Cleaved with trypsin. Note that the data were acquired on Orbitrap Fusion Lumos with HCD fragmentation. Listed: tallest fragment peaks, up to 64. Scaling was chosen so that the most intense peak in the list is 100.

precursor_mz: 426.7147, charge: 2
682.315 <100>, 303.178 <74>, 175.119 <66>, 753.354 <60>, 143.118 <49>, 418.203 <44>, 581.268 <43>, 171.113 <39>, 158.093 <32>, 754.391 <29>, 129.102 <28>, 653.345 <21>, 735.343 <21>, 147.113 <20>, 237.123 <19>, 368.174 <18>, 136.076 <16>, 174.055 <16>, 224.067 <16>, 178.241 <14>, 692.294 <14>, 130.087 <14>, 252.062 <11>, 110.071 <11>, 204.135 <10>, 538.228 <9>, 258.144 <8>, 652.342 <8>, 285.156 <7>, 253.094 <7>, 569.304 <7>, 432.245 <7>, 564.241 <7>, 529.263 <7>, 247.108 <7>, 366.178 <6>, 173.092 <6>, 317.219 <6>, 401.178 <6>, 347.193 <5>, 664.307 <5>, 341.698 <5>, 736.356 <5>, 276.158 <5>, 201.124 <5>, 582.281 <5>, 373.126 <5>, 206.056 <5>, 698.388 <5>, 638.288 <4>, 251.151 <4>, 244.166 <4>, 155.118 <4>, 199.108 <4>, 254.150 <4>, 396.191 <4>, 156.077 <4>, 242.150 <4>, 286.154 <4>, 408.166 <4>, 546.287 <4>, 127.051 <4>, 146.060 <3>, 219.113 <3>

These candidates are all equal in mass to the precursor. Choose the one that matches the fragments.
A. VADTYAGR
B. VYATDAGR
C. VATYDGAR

Final answer: C, VATYDGAR. Matched b and y ions: 5 for A, 4 for B and 7 for C.

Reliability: 99%
Annotation: Imm-Y = 136.076 | a(2) = 143.118 | y(1)-NH3 = 158.093 | b(2) = 171.113 | AT internal = 173.092 | y(1) = 175.119 | a(3) = 244.166 | b(3)-H2O = 254.150 | y(3)-NH3 = 286.154 | y(3) = 303.178 | y(7)-H2O++ = 368.174 | y(4)-NH3 = 401.178 | y(4) = 418.203 | y(5)-NH3 = 564.241 | y(5) = 581.268 | y(6)-H2O = 664.307 | y(6) = 682.315 | y(7)-H2O = 735.343 | y(7) = 753.354